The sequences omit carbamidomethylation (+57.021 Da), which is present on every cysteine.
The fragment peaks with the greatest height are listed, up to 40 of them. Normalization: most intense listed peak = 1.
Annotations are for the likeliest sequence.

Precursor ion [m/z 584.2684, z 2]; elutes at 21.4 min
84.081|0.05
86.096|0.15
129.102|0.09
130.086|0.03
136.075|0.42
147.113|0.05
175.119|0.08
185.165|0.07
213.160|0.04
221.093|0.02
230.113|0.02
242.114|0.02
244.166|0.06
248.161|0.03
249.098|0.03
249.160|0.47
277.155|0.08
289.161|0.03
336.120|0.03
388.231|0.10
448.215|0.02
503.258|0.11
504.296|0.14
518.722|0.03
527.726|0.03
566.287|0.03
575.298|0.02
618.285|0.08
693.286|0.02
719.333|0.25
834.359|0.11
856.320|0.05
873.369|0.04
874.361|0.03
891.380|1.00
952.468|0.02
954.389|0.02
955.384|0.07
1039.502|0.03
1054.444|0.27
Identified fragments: y1 +R = 175.119 | y2 +N = 289.161 | y3 +V = 388.231 | y4 +D = 503.258 | y5 +D = 618.285 | y6 +T = 719.333 | y7 +D = 834.359 | y8 +G = 891.380 | y9 +Y = 1054.444 | y9²⁺ = 527.726 | b2 +IY = 277.155 | y8-H2O = 873.369 | y8-NH3 = 874.361 | y9-H2O²⁺ = 518.722 | a2 = 249.160 | int YG = 221.093 | int YGD = 336.120 | immonium L/I = 86.096 | immonium Y = 136.075
Interpretation: IYGDTDDVNR (0.99)
PTMs: none
Elemental formula: C48H74N14O20
Calculated mass: 1166.5204 Da
Mass error: +1.6 ppm
Share of listed intensity explained: 79%
Bond coverage: 9 of 9
Residues whose order the peaks leave open: none

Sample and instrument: The sample was obtained from Lathyrus oleraceus. Recorded for this sample: material: chloroplast membrane fraction; extract: sucrose gradient membrane fraction, in-gel tryptic digest. The digestion used trypsin. Instrument of acquisition: Orbitrap Eclipse.